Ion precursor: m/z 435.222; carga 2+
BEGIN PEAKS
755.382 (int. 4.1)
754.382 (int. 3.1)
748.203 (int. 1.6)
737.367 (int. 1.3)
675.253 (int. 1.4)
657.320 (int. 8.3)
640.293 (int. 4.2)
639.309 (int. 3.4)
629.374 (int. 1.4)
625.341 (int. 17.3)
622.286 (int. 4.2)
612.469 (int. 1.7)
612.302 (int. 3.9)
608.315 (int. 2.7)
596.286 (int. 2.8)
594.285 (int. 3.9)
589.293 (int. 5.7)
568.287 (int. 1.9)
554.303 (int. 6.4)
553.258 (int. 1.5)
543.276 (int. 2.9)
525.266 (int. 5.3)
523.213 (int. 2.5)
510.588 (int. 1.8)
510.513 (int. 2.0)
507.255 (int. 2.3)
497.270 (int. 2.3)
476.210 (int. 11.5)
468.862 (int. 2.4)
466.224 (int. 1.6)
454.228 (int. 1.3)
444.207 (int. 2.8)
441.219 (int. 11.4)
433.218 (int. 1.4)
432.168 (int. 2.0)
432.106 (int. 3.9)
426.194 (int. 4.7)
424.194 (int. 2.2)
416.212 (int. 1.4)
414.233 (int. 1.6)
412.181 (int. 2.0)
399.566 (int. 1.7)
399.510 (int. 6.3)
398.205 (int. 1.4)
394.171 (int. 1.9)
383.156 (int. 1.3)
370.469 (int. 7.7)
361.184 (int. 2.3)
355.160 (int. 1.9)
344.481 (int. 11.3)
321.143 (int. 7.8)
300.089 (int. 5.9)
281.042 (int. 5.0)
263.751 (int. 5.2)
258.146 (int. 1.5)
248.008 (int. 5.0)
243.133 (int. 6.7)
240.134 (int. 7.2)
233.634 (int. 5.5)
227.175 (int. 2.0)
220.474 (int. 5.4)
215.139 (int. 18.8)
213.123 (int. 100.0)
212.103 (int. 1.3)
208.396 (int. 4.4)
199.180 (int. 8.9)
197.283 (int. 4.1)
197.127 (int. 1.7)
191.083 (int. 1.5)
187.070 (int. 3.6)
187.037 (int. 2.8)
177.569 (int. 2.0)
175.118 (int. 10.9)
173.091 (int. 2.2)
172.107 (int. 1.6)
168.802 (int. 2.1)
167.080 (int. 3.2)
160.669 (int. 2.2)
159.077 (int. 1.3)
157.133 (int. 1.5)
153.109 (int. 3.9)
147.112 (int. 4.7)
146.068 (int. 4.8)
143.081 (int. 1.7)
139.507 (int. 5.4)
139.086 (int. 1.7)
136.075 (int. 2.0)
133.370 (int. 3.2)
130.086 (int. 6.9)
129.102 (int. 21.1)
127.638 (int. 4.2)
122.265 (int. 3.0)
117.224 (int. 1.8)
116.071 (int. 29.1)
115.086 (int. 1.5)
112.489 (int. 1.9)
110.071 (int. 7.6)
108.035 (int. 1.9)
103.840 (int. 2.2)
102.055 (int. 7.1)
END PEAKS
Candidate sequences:
1) EKGEVNPP (95%)
Modifications: none | Chemical formula: C37H60N10O14 | Precursor neutral mass: 868.429 Da
Ions assigned: {"y2": 213.123, "y1": 116.071, "b6": 657.320, "b2-18": 240.134, "a1": 102.055, "b5-18": 525.266, "b4-18": 426.194, "b6-17": 640.293, "y6-18": 594.285, "y6": 612.302, "b6-18": 639.309, "b7": 754.382, "b5": 543.276, "b4": 444.207, "internal-KGEV": 414.233, "b2": 258.146, "a4": 416.212}

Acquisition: Sample conditions: material: cell-free expression reaction (PURE system); time: 16 h at 37 °C; extract: tryptic digest. enzyme=trypsin. Spectra were acquired on Q Exactive.